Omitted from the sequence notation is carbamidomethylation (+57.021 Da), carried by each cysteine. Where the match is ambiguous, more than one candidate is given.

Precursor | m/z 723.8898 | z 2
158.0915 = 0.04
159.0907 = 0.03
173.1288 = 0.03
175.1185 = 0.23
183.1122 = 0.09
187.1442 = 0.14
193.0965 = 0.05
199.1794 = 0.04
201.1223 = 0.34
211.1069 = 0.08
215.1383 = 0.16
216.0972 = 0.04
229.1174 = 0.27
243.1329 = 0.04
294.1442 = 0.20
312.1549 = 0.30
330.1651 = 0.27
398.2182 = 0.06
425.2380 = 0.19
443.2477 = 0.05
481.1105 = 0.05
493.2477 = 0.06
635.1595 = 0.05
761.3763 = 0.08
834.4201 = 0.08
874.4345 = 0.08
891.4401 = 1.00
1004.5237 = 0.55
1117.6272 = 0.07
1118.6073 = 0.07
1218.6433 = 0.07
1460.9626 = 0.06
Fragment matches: 175.1185 (y1); 493.2477 (y4); 834.4201 (y7); 891.4401 (y8); 1004.5237 (y9); 229.1174 (b2); 330.1651 (b3); 443.2477 (b4); 158.0915 (y1-NH3); 211.1069 (b2-H2O); 312.1549 (b3-H2O); 425.2380 (b4-H2O); 201.1223 (a2); 187.1442 (internal TL-CO); 215.1383 (internal TL)
Plausible peptides:
1. EVTLLGQNVNGFR - 0.99
Modified residues: none
Precursor error: +1.6 ppm
Backbone bonds with an ion: 7 of 12
Organism: Pseudomonas aeruginosa
Residues the ladder does not order: E1-V2, Q7-V9, N10-F12

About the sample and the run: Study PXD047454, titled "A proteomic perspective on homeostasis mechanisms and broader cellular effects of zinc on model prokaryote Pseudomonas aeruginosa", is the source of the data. Species sampled: Pseudomonas aeruginosa PAO1. Recorded for this sample: material: cells; medium: M9 minimal medium; time: 16 h (mid-log phase). Protease for the digest: trypsin. Instrument used: Q Exactive.